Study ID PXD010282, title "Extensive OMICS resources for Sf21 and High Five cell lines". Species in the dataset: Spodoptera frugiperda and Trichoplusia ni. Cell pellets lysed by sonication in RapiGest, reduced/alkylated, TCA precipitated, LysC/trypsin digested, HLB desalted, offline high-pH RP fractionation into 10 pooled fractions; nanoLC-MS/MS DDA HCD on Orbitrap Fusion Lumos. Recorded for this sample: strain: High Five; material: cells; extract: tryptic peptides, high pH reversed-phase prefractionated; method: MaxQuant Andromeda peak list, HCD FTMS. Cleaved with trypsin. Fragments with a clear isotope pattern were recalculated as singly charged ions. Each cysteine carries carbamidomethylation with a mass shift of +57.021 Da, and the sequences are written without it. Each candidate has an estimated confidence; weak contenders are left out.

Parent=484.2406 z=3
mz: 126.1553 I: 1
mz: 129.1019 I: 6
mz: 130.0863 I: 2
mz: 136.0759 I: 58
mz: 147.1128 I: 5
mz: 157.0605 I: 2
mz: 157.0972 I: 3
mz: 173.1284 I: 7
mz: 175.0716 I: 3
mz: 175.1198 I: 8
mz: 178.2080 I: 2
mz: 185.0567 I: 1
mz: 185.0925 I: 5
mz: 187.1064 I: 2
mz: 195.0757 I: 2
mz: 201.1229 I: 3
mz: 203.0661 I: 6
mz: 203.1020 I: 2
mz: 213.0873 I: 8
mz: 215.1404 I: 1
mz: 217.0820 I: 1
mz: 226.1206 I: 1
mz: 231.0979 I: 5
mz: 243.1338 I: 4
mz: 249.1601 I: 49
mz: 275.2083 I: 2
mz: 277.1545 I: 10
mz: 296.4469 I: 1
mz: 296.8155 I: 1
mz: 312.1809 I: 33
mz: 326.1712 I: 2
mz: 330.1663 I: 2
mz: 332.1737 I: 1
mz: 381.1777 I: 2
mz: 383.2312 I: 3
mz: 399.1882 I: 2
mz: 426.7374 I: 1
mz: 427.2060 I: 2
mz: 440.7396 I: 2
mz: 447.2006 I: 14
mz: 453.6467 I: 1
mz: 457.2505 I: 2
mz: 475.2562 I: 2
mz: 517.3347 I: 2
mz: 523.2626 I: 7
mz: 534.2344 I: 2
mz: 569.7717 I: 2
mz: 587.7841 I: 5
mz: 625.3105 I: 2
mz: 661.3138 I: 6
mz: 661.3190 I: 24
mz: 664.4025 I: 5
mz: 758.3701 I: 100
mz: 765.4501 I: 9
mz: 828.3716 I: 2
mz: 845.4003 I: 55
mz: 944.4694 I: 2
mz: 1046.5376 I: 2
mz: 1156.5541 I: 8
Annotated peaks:
175.1198: y1
312.1809: y2
427.2060: y3
661.3190: y5
758.3701: y6
845.4003: y7
944.4694: y8
523.2626: y9++
587.7841: y10++
277.1545: b2
828.3716: y7-NH3
1156.5541: y10-H2O
249.1601: a2
157.0972: internal SP-CO
173.1284: internal TV-CO
185.0925: internal SP
187.1064: internal VS
201.1229: internal TV
203.1020: internal ET-CO
213.0873: internal ET-H2O
215.1404: internal LE-CO
231.0979: internal ET
243.1338: internal LE
330.1663: internal ETV
332.1737: internal PPH
447.2006: internal PPHD
136.0759: immonium Y
Match: YLETVSPPHDHR - 99%
PTMs: none
Calculated monoisotopic mass: 1449.7001 Da
Cleavages seen: 9 of 11
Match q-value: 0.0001
Precursor neutral mass: 1449.700 Da
Order not shown by the fragments: Y1-L2, P8-H9